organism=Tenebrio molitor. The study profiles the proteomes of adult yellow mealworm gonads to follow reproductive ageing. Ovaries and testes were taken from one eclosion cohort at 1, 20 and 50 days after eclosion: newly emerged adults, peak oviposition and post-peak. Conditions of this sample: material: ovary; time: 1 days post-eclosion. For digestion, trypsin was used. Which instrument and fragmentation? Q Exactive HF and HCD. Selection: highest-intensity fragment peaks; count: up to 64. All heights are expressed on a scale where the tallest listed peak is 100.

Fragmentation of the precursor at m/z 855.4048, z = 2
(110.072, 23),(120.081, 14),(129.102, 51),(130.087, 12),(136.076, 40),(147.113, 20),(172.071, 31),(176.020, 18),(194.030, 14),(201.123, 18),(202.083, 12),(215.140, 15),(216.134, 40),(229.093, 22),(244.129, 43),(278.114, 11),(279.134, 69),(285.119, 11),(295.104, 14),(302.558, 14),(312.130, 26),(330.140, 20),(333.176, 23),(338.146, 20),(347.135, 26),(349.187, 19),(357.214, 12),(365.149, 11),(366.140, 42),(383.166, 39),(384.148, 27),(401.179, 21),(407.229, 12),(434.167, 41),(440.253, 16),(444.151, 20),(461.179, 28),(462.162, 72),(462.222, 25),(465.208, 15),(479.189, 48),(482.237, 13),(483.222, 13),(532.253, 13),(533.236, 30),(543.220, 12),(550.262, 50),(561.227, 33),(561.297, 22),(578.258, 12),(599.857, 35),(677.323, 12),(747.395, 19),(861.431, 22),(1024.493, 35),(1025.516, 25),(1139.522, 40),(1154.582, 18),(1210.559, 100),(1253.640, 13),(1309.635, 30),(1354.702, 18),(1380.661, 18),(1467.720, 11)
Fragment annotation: 1210.559 y11; 129.102 y1-H2O; 1139.522 y10; 136.076 immonium Y; 383.166 b5-H2O; 1024.493 y9; 172.071 b2; 1309.635 y12; 384.148 b5-NH3; 312.130 b4-H2O; 462.222 y4; 333.176 y3; 861.431 y8; 561.297 y5; 229.093 b3; 401.179 b5; 330.140 b4; 147.113 y1; 747.395 y7; 1380.661 y13; 483.222 b6-NH3; 482.237 b6-H2O; 130.087 y1-NH3
Peptide matches:
1. NGGTAVADYNSVVEGEK (0.99)
Error: +2.7 ppm
Matched intensity: 41%
Species: Tenebrio molitor
Neutral mass: 1708.795 Da
Order not fixed by the main ion series: N1-G2, S11-V12, G15-E16